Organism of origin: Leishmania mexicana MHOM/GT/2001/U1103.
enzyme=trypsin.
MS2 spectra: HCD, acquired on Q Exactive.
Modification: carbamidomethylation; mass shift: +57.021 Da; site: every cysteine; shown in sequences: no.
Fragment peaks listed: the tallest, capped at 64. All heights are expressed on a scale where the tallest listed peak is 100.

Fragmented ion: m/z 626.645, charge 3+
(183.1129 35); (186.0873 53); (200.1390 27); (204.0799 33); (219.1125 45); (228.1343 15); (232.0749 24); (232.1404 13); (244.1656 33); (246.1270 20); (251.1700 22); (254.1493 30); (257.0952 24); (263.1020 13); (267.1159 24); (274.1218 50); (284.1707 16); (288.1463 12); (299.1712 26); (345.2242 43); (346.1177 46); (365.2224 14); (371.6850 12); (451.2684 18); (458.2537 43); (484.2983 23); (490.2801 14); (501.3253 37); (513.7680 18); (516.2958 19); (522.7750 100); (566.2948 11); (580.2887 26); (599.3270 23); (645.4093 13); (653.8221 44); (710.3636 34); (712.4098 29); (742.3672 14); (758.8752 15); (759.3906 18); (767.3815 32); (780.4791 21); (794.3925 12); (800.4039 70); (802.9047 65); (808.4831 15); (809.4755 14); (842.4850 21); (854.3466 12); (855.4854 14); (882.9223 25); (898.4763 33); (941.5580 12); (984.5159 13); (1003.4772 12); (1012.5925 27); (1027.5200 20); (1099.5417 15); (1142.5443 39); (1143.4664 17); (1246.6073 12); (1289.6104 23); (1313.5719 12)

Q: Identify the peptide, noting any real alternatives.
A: LCANLFDEGELDRLGR [almost certain]

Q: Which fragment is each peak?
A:
186.0873,int AN
200.1390,int NL-CO
204.0799,int CA-CO
228.1343,int NL
232.0749,int CA
232.1404,y2
246.1270,a2
263.1020,int FD
274.1218,b2
299.1712,int ANL
345.2242,y3
346.1177,int CAN
365.2224,y6++
458.2537,y8++
484.2983,y4-NH3
501.3253,y4
513.7680,y9-H2O++
522.7750,y9++
580.2887,y10++
599.3270,y5-NH3
653.8221,y11++
710.3636,y12++
712.4098,y6-NH3
758.8752,y13-NH3++
767.3815,y13++
794.3925,y14-NH3++
802.9047,y14++
882.9223,y15++
898.4763,y8-NH3
1027.5200,y9-NH3
1142.5443,y10-NH3
1289.6104,y11-NH3